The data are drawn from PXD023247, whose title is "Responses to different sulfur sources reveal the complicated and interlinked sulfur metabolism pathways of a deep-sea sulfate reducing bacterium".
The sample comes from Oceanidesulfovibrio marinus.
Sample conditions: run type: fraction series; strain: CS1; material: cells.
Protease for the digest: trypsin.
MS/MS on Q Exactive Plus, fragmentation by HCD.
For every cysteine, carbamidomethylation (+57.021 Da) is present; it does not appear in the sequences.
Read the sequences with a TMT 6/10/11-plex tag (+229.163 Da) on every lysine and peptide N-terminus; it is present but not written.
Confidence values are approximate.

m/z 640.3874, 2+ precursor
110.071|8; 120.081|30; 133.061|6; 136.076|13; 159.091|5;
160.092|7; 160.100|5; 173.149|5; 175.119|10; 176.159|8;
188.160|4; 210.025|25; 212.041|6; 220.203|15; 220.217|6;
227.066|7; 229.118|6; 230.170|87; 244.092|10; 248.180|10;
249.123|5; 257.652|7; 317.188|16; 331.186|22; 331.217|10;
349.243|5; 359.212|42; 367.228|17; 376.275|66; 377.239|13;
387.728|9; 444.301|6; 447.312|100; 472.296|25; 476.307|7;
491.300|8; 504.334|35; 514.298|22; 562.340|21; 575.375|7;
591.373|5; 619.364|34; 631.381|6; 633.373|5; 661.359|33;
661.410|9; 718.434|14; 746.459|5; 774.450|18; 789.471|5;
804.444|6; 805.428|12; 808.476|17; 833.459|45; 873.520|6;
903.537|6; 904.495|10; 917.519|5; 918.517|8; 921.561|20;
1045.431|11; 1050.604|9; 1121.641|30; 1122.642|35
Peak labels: 376.28 y1; 491.30 y2; 903.54 y6; 377.24 b1; 476.31 b2; 575.38 b3; 789.47 b5; 904.50 b6; 349.24 a1; 631.38 precursor-H2O^2+; 120.08 immonium F; 230.17 tag ion
Best hit: FVVVDDK (confidence 95%)
Intensity explained: 23%
Bond coverage: 5 of 6
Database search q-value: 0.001
Observed mass: 1278.760 Da